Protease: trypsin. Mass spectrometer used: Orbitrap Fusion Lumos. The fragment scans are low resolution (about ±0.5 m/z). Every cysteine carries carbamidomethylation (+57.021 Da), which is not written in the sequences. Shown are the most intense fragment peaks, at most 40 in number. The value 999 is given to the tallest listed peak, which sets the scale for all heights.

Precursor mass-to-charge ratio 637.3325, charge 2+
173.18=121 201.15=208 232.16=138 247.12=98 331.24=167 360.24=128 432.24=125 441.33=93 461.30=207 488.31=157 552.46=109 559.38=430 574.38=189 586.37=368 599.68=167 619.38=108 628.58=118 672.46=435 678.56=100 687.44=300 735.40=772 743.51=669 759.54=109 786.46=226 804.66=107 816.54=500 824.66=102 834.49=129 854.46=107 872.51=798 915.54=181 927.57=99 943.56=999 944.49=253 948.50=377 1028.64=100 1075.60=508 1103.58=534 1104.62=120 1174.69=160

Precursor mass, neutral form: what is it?
(m/z − 1.00728) × 2 = 1272.650 Da.

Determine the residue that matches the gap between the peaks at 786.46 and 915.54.
The match is glutamate (E): gap 129.08, residue mass 129.04.

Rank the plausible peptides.
VACAEALAELAR [almost certain]

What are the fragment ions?
943.56 y9; 872.51 y8; 743.51 y7; 1103.58 y10; 672.46 y6; 559.38 y5; 944.49 y9+i; 786.46 b8; 915.54 b9; 331.24 b3; 1174.69 y11; 488.31 y4; 1104.62 y10+i; 628.58 prec-H2O(2+); 552.46 y10(2+); 854.46 y8-H2O; 1028.64 b10

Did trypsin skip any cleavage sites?
No missed sites.

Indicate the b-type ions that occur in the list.
b3, b8, b9 and b10.